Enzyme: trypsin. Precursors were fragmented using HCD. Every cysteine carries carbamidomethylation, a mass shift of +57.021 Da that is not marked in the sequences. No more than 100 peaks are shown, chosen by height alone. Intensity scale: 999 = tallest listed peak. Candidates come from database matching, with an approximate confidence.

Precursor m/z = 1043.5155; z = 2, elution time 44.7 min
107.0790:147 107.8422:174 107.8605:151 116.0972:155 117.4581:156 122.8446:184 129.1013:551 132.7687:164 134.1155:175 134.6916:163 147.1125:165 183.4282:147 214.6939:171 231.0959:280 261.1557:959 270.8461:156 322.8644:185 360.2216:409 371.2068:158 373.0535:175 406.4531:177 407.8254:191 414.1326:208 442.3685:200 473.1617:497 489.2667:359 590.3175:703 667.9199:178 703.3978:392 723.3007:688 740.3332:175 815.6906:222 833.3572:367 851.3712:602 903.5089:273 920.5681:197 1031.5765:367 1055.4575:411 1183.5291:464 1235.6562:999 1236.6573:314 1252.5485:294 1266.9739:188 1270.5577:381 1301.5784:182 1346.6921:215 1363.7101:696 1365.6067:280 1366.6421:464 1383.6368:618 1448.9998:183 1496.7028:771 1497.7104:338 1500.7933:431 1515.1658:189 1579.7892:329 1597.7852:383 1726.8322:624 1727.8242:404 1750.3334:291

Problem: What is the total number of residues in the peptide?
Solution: Length: 20 residues.

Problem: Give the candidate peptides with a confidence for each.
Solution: [Acetyl]-SGGGGDIHQGFQSLLTEVNK
Estimated confidence: 0.99
Close rivals: none close

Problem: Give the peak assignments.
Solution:
y11	1235.6562
y2	261.1557
b15	1496.7028
y5	590.3175
y12	1363.7101
b8	723.3007
b17	1726.8322
b14	1383.6368
b9	851.3712
y1-H2O	129.1013
b6	473.1617
b12	1183.5291
y13	1500.7933
b11	1055.4575
y3	360.2216
b17+i	1727.8242
y6	703.3978
b16	1597.7852
b13	1270.5577
b9-H2O	833.3572
y9	1031.5765
y4	489.2667
b15+i	1497.7104
y11+i	1236.6573
b13-H2O	1252.5485
internal-TE	231.0959
b14-H2O	1365.6067
y8	903.5089
y12-NH3	1346.6921
b15-NH3(2+)	740.3332
y1	147.1125

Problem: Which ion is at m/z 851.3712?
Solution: m/z 851.3712 is assigned as b9, that is, the first 9 residues (SGGGGDIHQ), charge 1+.